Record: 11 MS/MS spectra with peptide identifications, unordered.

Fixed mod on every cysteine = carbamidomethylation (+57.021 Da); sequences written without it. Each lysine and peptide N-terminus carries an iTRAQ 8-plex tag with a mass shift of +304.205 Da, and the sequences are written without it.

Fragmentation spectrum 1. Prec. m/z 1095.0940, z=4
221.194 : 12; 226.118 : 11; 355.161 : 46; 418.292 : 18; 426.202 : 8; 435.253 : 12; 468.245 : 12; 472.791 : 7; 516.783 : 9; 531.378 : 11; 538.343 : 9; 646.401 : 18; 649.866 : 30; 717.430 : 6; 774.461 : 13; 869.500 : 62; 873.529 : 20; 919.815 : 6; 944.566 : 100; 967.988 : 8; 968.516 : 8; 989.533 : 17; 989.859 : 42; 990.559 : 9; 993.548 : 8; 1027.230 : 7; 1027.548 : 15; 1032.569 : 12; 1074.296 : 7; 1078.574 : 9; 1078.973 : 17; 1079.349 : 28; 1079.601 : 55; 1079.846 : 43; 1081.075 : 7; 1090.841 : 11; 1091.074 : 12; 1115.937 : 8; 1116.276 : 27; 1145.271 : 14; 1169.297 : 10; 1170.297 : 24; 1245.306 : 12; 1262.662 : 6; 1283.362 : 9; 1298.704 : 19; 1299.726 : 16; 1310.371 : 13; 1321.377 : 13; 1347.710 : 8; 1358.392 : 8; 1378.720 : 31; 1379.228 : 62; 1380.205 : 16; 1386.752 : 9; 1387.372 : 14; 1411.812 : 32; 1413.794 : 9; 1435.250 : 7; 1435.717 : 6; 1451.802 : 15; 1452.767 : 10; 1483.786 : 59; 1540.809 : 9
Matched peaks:
ion	m/z
b7+	944.57
y20++ M+1	1379.23
y5+	869.50
y22++	1483.79
int PQE	355.16
y22+++ M+1	989.86
b11+	1411.81
y20++	1378.72
b27+++ M+1	1116.28
b28+++	1170.30
b6+	873.53
b10+	1298.70
b3+	646.40
b1+	418.29
y22+++	989.53
y26+++	1145.27
b5+	774.46
int PQEI	468.25
y5++	435.25
y6+	1032.57
int PQ	226.12
p-NH3++++	1090.84
b2+	531.38
y2+	538.34
y6++	516.78
b27+++	1115.94
y21++	1435.25
y23+++	1027.23
b4+	717.43
Sequences that fit:
- LLDAGVAPQEIPLPHEFLINRELM(ox)SQLYPSFSK | 0.90
Formula: C187[13C]14H318N48[15N]2O56S
Theoretical neutral mass: 4376.3704 Da
Stretches of unproven order: P8-E10, P14-L27, P29-F31, S32-K33

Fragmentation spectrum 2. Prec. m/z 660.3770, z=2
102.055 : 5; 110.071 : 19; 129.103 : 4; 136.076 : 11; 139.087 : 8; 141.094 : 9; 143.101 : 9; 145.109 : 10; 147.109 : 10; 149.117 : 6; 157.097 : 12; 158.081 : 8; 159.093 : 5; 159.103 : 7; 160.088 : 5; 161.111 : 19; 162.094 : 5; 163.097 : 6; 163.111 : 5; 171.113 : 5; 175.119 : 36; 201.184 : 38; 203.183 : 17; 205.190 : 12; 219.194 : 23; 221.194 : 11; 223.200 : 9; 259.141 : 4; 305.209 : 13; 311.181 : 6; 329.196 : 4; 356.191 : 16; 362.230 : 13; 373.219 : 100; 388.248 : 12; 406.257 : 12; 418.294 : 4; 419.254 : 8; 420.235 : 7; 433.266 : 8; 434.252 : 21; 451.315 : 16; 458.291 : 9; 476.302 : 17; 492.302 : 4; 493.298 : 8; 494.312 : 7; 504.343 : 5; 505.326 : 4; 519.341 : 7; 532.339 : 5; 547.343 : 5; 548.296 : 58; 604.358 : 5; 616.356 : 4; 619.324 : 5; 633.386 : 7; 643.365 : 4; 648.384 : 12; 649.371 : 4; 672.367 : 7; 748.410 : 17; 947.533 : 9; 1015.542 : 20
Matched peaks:
ion	m/z
y3+	373.22
y1+	175.12
y3-NH3+	356.19
b1+	406.26
b3+	648.38
b6+	947.53
b2+	519.34
y6+	672.37
imm E	102.06
y2-NH3+	259.14
Sequences that fit:
- TLELADPTR | 0.98
Formula: C50[13C]7H98N15[15N]O19
Theoretical neutral mass: 1318.7399 Da
Stretches of unproven order: L4-D6, P7-T8

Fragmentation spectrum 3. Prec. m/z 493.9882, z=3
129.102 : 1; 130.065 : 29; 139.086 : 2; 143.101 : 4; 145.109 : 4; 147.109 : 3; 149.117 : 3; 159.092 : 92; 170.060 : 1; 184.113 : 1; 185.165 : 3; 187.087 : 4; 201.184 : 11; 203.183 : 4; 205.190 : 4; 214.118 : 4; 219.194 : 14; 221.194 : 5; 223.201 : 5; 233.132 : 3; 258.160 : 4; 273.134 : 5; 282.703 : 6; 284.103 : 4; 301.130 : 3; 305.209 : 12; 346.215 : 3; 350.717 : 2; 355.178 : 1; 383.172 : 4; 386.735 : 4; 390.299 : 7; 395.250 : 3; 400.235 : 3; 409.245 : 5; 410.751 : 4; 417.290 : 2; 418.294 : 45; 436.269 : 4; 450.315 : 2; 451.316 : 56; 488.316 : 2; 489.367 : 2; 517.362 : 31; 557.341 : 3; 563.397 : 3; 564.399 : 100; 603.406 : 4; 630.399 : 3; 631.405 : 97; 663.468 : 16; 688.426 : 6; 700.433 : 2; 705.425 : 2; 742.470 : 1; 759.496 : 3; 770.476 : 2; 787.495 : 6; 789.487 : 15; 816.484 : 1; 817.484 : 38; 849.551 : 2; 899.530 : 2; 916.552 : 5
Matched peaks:
ion	m/z
y2+	564.40
b3+	631.41
imm W	159.09
y1+	451.32
b1+	418.29
b4+	817.48
b2+	517.36
y3+	663.47
a4+	789.49
whole tag	305.21
a1+	390.30
y2++	282.70
b5+	916.55
int NW-CO	273.13
int VN	214.12
a3+	603.41
int NW	301.13
y4+	849.55
a2+	489.37
b5-NH3+	899.53
Sequences that fit:
- IVNWVLK | 0.99
Formula: C57[13C]14H118N16[15N]2O15
Theoretical neutral mass: 1478.9434 Da
Stretches of unproven order: none

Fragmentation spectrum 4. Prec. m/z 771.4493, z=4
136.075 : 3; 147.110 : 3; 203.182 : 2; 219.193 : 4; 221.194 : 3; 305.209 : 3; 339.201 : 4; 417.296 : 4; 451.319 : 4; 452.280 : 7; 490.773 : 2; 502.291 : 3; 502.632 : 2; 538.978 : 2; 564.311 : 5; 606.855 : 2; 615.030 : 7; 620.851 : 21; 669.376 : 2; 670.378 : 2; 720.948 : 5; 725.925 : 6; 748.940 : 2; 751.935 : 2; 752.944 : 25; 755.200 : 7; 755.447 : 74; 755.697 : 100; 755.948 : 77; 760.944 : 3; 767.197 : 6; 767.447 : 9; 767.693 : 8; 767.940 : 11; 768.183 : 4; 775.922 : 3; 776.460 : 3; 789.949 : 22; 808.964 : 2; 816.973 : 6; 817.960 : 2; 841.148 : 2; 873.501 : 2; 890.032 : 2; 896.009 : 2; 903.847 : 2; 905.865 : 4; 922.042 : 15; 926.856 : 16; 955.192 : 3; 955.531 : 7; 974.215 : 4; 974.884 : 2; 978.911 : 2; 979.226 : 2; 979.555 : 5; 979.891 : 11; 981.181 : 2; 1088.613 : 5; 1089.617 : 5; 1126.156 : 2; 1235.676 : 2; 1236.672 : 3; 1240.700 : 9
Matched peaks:
ion	m/z
p-CH4SO++++ M+1	755.70
p-CH4SO++++ M+2	755.95
p-CH4SO++++	755.45
y10++	752.94
b11++	789.95
b8++	620.85
y13++	922.04
p-NH3++++ M+3	767.94
b8+	1240.70
p-NH3++++ M+1	767.45
p-NH3++++ M+2	767.69
y13+++	615.03
p-NH3++++	767.20
b10++	725.93
y11++	816.97
y10-CH4SO++	720.95
b7++	564.31
y4++	417.30
y1+	451.32
int PIQ	339.20
imm Y	136.08
y10+++	502.29
b6++	490.77
y18+++	841.15
b9++	669.38
Sequences that fit:
- AADRVYFLPIQPNVVM(ox)DIIRK | 0.90
Formula: C127[13C]14H232N36[15N]2O36S
Theoretical neutral mass: 3081.7623 Da
Stretches of unproven order: A1-D3, R4-Y6, P12-D17, I18-R20

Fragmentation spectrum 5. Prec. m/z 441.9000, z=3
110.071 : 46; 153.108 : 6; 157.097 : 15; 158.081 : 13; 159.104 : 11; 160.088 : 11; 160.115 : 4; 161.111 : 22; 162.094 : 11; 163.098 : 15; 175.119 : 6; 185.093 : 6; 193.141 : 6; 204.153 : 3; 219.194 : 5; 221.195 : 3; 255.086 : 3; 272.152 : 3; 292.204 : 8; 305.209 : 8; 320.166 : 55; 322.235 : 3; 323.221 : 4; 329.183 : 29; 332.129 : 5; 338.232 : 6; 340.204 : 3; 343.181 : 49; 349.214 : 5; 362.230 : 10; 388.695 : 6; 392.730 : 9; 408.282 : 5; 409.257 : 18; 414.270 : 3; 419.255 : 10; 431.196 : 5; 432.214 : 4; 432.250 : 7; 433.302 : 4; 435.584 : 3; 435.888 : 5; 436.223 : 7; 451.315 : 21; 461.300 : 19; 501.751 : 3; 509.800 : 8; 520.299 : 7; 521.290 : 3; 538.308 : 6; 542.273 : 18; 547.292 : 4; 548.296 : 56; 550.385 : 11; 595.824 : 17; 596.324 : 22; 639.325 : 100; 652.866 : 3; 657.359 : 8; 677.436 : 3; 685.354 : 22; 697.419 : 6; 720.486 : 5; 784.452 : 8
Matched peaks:
ion	m/z
y5+	639.33
b2+	548.30
y5++	320.17
b3++	343.18
imm H	110.07
b3+	685.35
y4+	542.27
b1+	419.26
a3+	657.36
p-NH3+++	436.22
a2+	520.30
y1+	175.12
y6++	388.70
p-H2O+++	435.89
b6++	501.75
Sequences that fit:
- NEHPGYFR | 0.90
Formula: C53[13C]7H86N17[15N]O16
Theoretical neutral mass: 1322.6674 Da
Stretches of unproven order: G5-Y6

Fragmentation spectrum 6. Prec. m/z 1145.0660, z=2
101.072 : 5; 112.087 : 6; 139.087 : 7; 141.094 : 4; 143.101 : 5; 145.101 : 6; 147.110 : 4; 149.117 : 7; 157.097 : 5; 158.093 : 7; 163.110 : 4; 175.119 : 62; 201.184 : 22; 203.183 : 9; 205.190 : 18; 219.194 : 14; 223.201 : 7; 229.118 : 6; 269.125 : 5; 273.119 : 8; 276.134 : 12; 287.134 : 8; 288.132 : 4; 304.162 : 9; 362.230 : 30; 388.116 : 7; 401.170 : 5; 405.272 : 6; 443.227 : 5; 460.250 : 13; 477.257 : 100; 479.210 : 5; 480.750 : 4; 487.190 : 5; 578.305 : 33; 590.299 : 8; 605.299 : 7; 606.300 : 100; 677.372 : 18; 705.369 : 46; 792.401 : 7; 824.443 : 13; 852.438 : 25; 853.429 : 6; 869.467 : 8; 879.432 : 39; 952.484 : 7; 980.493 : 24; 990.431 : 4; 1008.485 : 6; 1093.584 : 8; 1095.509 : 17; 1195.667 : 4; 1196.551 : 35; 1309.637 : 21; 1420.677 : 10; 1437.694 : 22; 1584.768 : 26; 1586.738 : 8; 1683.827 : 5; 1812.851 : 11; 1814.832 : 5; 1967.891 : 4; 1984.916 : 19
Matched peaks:
ion	m/z
b2+	477.26
b3+	606.30
y1+	175.12
b4+	705.37
y8+	879.43
y11+	1196.55
a3+	578.31
b1+	362.23
y14+	1584.77
b5+	852.44
b6+	980.49
y13+	1437.69
y12+	1309.64
a4+	677.37
y10+	1095.51
y4+	460.25
a5+	824.44
int FQ	276.13
y16+	1812.85
y13-NH3+	1420.68
y2+	304.16
y2-NH3+	287.13
int SGQ	273.12
b7+	1093.58
y5-NH3+	590.30
y7+	792.40
y1-NH3+	158.09
y9+	1008.49
imm R-NH3	112.09
int EV	229.12
imm Q	101.07
int GV	157.10
y15+	1683.83
y4-NH3+	443.23
Sequences that fit:
- GDEVFQLTSESGQFGVER | 0.99
Formula: C92[13C]7H153N26[15N]O35
Theoretical neutral mass: 2288.1228 Da
Stretches of unproven order: G12-F14, G15-V16

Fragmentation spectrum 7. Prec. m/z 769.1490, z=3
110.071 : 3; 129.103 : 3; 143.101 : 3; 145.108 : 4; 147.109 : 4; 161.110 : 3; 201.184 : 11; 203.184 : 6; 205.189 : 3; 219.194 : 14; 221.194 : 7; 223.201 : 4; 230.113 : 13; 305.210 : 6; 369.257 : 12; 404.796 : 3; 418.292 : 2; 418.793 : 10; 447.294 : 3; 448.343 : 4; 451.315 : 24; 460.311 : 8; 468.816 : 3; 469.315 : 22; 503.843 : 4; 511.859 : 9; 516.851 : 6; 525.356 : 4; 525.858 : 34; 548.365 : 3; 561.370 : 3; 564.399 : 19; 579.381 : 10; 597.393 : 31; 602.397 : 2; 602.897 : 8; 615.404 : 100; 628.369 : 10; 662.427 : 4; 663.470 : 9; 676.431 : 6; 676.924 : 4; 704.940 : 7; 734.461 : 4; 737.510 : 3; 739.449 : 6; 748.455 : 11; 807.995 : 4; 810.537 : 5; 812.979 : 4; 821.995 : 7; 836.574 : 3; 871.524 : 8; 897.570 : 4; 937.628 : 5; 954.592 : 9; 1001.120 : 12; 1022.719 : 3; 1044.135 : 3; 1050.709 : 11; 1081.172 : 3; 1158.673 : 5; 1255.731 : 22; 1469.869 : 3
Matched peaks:
ion	m/z
b4++	525.86
y1+	451.32
b3++	469.32
y9+	1255.73
y2+	564.40
b1++	369.26
b4+	1050.71
b9++	748.46
b2++	418.79
y9++	628.37
y3+	663.47
y6+	954.59
b3-H2O++	460.31
b11++	871.52
b6++	602.90
b8++	704.94
b10++	822.00
b7++	676.43
b4-H2O++	516.85
whole tag	305.21
b9-H2O++	739.45
y8+	1158.67
b3+	937.63
y4+	810.54
b10-H2O++	812.98
y5+	897.57
b1+	737.51
b2+	836.57
a4+	1022.72
y11+	1469.87
Sequences that fit:
- KVTLPGFGSFVLK | 0.99
Formula: C89[13C]21H181N24[15N]3O25
Theoretical neutral mass: 2304.4338 Da
Stretches of unproven order: none

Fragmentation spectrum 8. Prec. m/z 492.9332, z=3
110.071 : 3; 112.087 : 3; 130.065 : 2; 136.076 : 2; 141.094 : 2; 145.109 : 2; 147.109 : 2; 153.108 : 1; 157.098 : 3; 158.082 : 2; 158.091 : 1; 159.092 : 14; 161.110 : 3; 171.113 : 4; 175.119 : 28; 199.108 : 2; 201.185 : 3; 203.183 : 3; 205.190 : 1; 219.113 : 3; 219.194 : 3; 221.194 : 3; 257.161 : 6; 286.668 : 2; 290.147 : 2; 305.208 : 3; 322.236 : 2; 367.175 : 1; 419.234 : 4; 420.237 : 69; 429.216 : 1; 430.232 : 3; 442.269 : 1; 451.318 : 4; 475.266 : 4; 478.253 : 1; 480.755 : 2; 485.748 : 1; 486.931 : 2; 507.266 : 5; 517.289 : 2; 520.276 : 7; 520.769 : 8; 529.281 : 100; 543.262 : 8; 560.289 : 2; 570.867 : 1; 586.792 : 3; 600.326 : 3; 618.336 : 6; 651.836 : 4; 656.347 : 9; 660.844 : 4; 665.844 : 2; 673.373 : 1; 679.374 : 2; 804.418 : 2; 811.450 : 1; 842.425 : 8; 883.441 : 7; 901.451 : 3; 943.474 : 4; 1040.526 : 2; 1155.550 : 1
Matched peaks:
ion	m/z
y8++	529.28
b1+	420.24
y1+	175.12
imm W	159.09
y5-NH3+	656.35
y4-NH3+	543.26
y8-NH3++	520.77
y6-NH3+	842.43
y8-H2O++	520.28
b3+	618.34
y7-NH3+	943.47
b8++	651.84
int PT-CO	171.11
b3-H2O+	600.33
imm R-NH3	112.09
y6++	430.23
int PT	199.11
p-H2O+++	486.93
b4+	804.42
y7++	480.76
b2+	517.29
y8-NH3+	1040.53
y4+	560.29
y2+	290.15
y5+	673.37
y1-NH3+	158.09
y3-NH3+	429.22
Sequences that fit:
- DPTWINRDR | 0.99
Formula: C57[13C]7H101N20[15N]O19
Theoretical neutral mass: 1475.7788 Da
Stretches of unproven order: N6-R7

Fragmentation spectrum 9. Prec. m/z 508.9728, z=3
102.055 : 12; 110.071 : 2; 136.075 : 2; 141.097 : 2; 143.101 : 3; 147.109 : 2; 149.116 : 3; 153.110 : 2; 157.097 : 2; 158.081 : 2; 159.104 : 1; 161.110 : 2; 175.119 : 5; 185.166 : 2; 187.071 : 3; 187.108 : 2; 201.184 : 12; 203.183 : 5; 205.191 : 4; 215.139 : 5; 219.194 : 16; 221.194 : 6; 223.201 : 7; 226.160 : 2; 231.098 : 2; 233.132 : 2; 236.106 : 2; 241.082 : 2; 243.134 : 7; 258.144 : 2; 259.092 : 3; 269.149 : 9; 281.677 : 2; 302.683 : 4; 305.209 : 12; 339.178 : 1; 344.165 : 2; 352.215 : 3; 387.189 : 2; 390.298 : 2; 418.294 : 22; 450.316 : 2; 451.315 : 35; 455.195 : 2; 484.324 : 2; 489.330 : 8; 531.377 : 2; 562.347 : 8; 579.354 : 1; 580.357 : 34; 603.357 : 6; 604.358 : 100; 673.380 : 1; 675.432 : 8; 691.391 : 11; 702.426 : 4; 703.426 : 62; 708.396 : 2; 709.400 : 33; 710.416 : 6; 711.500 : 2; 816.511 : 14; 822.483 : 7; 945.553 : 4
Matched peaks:
ion	m/z
b3+	604.36
b4+	703.43
y1+	451.32
y2+	580.36
y3+	709.40
b1+	418.29
b5+	816.51
whole tag	305.21
imm E	102.06
y3-H2O+	691.39
y2-H2O+	562.35
b2+	489.33
a4+	675.43
y4+	822.48
int LE	243.13
int LE-CO	215.14
b6+	945.55
int EE	259.09
int AD	187.07
int EE-H2O	241.08
y1++	226.16
a1+	390.30
y2-H2O++	281.68
int EE-CO	231.10
Sequences that fit:
- IADVLEEK | 0.99
Formula: C54[13C]14H117N15[15N]2O21
Theoretical neutral mass: 1523.9020 Da
Stretches of unproven order: none

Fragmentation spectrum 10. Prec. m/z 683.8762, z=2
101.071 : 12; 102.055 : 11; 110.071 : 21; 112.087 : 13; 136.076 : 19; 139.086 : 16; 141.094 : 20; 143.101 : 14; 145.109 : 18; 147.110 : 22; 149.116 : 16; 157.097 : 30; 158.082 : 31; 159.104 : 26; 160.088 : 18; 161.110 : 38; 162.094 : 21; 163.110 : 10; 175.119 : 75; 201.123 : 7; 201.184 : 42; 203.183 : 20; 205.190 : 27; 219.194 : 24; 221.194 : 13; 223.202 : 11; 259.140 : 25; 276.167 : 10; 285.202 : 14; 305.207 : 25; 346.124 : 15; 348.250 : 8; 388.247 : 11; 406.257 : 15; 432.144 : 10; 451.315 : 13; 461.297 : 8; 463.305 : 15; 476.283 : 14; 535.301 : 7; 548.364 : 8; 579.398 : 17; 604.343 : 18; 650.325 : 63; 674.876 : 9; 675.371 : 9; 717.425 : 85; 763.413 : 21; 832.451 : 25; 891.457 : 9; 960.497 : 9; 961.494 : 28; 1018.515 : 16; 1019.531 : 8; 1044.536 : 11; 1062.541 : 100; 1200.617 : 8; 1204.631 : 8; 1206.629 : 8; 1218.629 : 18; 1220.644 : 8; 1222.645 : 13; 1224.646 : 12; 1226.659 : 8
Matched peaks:
ion	m/z
y6+	717.43
y1+	175.12
b3+	650.33
y8+	961.49
y2-NH3+	259.14
y7+	832.45
b4+	763.41
y5+	604.34
b1+	406.26
y4+	476.28
imm R-NH3	112.09
imm Q	101.07
imm E	102.06
y2+	276.17
p-NH3++	675.37
p-H2O++	674.88
b6-H2O+	960.50
b2+	535.30
Sequences that fit:
- TEDIQSLTR | 0.99
Formula: C50[13C]7H99N16[15N]O21
Theoretical neutral mass: 1365.7407 Da
Stretches of unproven order: S6-L7

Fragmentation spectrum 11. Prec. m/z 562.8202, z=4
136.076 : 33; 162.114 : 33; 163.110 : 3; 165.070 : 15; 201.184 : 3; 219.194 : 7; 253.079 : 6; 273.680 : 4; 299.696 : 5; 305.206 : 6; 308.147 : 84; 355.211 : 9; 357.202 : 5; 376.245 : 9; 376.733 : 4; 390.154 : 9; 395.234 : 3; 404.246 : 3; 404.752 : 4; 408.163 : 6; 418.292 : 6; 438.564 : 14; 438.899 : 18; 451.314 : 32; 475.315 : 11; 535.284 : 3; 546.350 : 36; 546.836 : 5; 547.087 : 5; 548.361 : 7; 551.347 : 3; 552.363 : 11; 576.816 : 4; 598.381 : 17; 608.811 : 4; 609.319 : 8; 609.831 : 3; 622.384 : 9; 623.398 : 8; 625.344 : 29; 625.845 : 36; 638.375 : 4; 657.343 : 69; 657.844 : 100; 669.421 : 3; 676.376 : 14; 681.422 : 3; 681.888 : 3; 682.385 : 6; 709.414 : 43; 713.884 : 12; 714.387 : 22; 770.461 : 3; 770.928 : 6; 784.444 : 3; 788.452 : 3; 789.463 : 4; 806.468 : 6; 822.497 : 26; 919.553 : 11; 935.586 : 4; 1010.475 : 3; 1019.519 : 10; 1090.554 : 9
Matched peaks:
ion	m/z
y8++ M+1	657.84
y8++	657.34
b4+	709.41
y8-CH4SO++ M+1	625.85
b3+	546.35
imm Y	136.08
y8-CH4SO++	625.34
b5+	822.50
y8+++ M+1	438.90
y8+++	438.56
y9++	713.88
b2+	475.32
b1+	376.25
y7++	608.81
y7-CH4SO++	576.82
b6+	935.59
y9-CH4SO++	681.89
a4+	681.42
y4++	404.25
y6++	535.28
Sequences that fit:
- AVAYLLPFM(ox)DAEKR | 0.99
Formula: C89[13C]14H166N24[15N]2O27S
Theoretical neutral mass: 2247.2547 Da
Stretches of unproven order: M9-D10, A11-R14

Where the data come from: The sample under study is from Phaeodactylum tricornutum. Digestion of the proteins employed trypsin. MS/MS acquired on LTQ Orbitrap Velos.